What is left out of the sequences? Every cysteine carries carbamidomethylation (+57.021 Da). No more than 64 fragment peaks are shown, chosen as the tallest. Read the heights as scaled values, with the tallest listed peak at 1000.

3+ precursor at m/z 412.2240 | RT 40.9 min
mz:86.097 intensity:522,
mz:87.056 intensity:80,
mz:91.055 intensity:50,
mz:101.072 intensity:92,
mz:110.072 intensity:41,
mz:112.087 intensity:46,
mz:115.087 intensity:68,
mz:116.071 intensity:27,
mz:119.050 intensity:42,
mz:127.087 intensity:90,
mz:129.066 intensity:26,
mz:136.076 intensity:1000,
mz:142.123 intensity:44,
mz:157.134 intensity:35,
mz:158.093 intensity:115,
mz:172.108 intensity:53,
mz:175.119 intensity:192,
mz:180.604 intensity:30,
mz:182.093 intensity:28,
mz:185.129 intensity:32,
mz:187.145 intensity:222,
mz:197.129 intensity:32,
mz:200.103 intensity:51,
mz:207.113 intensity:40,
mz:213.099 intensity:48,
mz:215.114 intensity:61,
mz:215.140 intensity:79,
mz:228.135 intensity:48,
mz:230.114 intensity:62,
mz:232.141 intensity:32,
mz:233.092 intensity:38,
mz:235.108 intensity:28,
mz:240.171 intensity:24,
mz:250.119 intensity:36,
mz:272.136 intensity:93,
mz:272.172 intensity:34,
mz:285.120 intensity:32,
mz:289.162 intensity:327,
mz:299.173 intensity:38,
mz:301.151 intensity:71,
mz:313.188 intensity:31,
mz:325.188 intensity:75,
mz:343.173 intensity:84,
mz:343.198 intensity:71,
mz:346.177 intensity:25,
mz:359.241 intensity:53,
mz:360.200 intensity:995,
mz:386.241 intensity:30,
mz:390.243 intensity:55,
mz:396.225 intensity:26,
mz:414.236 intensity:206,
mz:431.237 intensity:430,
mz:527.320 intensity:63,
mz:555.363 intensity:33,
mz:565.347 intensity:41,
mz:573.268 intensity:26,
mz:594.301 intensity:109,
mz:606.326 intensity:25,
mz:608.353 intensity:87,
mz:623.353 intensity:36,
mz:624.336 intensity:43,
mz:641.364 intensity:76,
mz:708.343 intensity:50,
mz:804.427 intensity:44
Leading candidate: LTQALNYAAGGR
P(correct): 99%
Mass error: +2.9 ppm
Matched intensity: 86%
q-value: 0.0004
Residues the ladder does not order: L1-T2
Ions assigned: 175.119 y1 | 232.141 y2 | 289.162 y3 | 360.200 y4 | 180.604 y4 2+ | 431.237 y5 | 594.301 y6 | 708.343 y7 | 215.140 b2 | 343.198 b3 | 414.236 b4 | 527.320 b5 | 641.364 b6 | 804.427 b7 | 158.093 y1-NH3 | 215.114 y2-NH3 | 272.136 y3-NH3 | 343.173 y4-NH3 | 197.129 b2-H2O | 325.188 b3-H2O | 396.225 b4-H2O | 623.353 b6-H2O | 624.336 b6-NH3 | 187.145 a2 | 386.241 a4 | 129.066 internal-AG | 157.134 internal-AL-CO | 172.108 internal-QA-CO | 185.129 internal-AL | 200.103 internal-QA | 207.113 internal-YA-CO | 228.135 internal-LN | 230.114 internal-TQ | 235.108 internal-YA | 299.173 internal-ALN | 301.151 internal-TQA | 313.188 internal-QAL | 86.097 immonium L/I | 87.056 immonium N | 101.072 immonium Q | 112.087 immonium R-NH3 | 136.076 immonium Y

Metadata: The sample derives from Methanococcus maripaludis. Recorded for this sample: strain: JJ (DSM 2067); genome: CP026606; material: cells; medium: McSe medium. The protease here was trypsin. The spectra come from Q Exactive, and fragmentation was by HCD.